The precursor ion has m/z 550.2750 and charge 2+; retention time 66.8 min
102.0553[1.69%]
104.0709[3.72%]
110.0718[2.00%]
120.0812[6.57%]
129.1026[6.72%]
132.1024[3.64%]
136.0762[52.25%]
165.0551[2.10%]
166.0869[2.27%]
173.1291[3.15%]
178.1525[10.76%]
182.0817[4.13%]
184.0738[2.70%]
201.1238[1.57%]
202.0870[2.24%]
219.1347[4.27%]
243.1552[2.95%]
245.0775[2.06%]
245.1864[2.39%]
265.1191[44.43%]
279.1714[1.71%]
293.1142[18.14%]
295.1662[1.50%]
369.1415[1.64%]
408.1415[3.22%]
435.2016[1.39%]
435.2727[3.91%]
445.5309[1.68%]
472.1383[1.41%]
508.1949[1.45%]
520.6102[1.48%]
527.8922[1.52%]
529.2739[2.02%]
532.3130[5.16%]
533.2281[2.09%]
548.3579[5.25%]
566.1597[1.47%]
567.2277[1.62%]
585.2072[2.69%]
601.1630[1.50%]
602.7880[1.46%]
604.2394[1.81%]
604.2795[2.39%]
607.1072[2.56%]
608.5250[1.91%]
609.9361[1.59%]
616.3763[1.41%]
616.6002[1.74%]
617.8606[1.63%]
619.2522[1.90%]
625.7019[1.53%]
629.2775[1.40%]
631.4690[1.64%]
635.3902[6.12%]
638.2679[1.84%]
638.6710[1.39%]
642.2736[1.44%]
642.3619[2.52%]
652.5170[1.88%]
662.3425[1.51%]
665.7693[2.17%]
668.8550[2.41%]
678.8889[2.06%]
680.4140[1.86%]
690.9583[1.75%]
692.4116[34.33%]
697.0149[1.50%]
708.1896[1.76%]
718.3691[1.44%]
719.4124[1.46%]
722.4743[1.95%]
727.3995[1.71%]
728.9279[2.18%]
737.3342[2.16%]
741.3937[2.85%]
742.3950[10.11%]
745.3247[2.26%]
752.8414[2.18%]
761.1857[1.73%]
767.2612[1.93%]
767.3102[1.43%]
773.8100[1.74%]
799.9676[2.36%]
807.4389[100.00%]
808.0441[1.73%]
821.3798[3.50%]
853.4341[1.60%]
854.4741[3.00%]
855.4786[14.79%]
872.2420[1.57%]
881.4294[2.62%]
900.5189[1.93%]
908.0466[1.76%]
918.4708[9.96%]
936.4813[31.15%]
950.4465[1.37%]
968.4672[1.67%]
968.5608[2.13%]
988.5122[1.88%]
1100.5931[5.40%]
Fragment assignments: 166.09 is y1, 279.17 is y2, 435.27 is y3, 548.36 is y4, 635.39 is y5, 692.41 is y6, 807.44 is y7, 936.48 is y8, 293.11 is b2, 408.14 is b3, 821.38 is b7, 918.47 is y8-18, 265.12 is a2, 173.13 is int SI-28, 201.12 is int SI, 245.08 is int ED, 102.06 is E immonium, 120.08 is F immonium, 136.08 is Y immonium
Proposed peptide: YEDGSIRIF
Posterior probability: 99%
Other possibilities: -
PTMs: none
Elemental formula: C50H74N12O16
Bonds covered: 8 of 8
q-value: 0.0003
Organism: Homo sapiens
Neutral mass: 1098.535 Da
Order not fixed by the main ion series: none

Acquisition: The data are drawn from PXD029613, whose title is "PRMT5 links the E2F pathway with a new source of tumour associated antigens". The sample was prepared from Homo sapiens. HLA class I complexes immunoprecipitated with W6/32 antibody, eluted with acetic acid, peptides separated on ProSwift RP-1S into two pooled fractions (even/odd), label-free, Orbitrap Fusion Lumos. Enzyme field: none; sample not digested. The experiment used Orbitrap Fusion Lumos as its mass spectrometer.